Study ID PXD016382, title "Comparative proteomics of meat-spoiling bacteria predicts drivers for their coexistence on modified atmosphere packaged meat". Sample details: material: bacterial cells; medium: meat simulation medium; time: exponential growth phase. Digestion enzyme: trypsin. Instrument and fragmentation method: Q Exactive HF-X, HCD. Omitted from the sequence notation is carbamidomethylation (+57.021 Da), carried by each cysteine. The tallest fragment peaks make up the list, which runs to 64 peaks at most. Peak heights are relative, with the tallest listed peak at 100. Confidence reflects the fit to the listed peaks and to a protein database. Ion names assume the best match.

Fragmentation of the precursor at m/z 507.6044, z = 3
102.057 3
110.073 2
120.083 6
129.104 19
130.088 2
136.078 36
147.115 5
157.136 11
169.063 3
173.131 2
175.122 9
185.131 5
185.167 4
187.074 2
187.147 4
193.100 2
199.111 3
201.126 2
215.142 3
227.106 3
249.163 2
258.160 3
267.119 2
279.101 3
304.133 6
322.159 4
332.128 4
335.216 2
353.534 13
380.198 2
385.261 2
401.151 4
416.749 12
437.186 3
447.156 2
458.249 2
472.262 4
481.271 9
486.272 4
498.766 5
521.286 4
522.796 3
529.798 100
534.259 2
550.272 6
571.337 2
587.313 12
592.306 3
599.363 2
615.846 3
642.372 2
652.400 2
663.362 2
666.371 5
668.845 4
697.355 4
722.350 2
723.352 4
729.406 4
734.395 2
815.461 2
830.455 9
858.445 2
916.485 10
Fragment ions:
y1 +R: 175.12
y2 +M(+15.99): 322.16
y3 +D: 437.19
y4 +L: 550.27
y5 +I: 663.36
y6 +A: 734.40
b2 +LS: 201.13
b8: 858.45
b9²⁺ +I: 486.27
y2-CH4SO: 258.16
y5-CH4SO: 599.36
a2: 173.13
Peptide: LSDKQSQAILDM(+15.99)R
P(correct): 90%
Also possible: none close
PTMs: oxidation on M12; Molecular formula: C62H109N19O23S; Theoretical neutral mass: 1519.7664 Da; Precursor mass error: +16.4 ppm; Share of listed intensity explained: 10%; Bonds covered: 7 of 12; Protein: DNA gyrase subunit A (gyrA, A0A2X0Q2P5); Position in protein: 416-428; Taxon: Brochothrix thermosphacta; Observed mass: 1519.791 Da; Order not fixed by the main ion series: L1-S2, D3-Q7